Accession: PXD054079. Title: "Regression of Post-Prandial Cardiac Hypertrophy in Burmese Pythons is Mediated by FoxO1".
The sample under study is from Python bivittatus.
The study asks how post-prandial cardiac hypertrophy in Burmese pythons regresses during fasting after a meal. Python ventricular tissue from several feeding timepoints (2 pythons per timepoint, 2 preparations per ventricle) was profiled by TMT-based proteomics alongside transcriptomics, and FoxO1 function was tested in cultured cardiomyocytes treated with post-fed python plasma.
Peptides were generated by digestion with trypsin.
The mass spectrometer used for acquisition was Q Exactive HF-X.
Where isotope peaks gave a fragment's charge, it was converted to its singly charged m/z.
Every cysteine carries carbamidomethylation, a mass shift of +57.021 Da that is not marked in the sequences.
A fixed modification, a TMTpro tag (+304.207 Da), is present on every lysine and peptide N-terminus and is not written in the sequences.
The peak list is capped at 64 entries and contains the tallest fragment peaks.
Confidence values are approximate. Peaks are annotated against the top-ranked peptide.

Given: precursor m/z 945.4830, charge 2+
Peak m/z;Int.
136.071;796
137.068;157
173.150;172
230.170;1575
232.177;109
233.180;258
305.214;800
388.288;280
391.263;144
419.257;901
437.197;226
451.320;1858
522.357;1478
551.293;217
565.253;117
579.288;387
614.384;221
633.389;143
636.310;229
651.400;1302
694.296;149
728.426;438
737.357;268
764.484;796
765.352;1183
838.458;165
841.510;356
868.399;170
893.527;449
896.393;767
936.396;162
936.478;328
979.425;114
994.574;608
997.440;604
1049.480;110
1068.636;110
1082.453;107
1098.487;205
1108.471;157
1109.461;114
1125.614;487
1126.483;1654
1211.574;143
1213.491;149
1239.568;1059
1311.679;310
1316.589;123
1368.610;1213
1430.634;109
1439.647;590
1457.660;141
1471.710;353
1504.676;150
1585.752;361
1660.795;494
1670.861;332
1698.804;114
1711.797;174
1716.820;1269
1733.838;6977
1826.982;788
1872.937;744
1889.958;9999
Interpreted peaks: 1889.958 precursor, 451.320 y1, 1126.483 b7, 522.357 y2, 651.400 y3, 1368.610 b9, 765.352 b4, 1239.568 b8, 419.257 b1, 305.214 intact tag, 764.484 y4, 896.393 b5, 994.574 y6, 997.440 b6, 1439.647 b10, 1125.614 y7, 893.527 y5, 579.288 b2, 1471.710 y10, 936.478 precursor-H2O^2, 1311.679 y9, 737.357 a4, 636.310 b3, 551.293 a2, 1098.487 a7, 868.399 a5, 1108.471 b7-H2O, 391.263 a1, 1211.574 a8, 633.389 y3-H2O, 1109.461 b7-NH3, 979.425 b6-H2O
Candidate sequences: {"NCGEMTEIEAK": "high"}
Modifications: only the fixed ones | Molecular formula: C66[13C]14H134N16[15N]4O27S2 | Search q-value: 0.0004 | Protein: Talin-2 isoform X1 (TLN2, A0A9F2NHH7) | Position in protein: 288-298 | Measured neutral mass: 1888.951 Da | Stretches of unproven order: none